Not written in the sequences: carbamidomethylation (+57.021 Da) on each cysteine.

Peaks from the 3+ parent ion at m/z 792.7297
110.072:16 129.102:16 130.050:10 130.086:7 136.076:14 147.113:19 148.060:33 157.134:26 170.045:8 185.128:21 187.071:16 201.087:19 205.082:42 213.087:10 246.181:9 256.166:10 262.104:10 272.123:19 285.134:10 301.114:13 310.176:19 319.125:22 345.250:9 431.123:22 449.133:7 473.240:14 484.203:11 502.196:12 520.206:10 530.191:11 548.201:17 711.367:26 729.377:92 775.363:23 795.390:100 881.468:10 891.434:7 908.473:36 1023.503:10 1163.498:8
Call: FHRPAADLPDQNNSNLLYYK
Posterior probability: 0.90
Modifications: none
Formula: C107H158N30O32
Precursor mass error: +0.6 ppm
Explained intensity: 32%
Bond coverage: 6 of 19
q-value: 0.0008
Precursor neutral mass: 2375.167 Da
Order not fixed by the main ion series: F1-H2, R3-D7, P9-L17
Annotation: 110.072 -> immonium H | 129.102 -> y1-H2O | 130.086 -> y1-NH3 | 136.076 -> immonium Y | 147.113 -> y1 | 285.134 -> b2 | 310.176 -> y2 | 473.240 -> y3 | 795.390 -> b7 | 908.473 -> b8

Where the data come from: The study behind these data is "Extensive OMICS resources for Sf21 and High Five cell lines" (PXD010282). The study covers Spodoptera frugiperda and Trichoplusia ni. Sample conditions: strain: Sf21; material: cells; extract: tryptic peptides, high pH reversed-phase prefractionated; method: MaxQuant Andromeda peak list, HCD FTMS. Enzymatic digestion was performed using trypsin. Processing: isotope clusters collapsed and converted to charge 1; other peaks left as measured.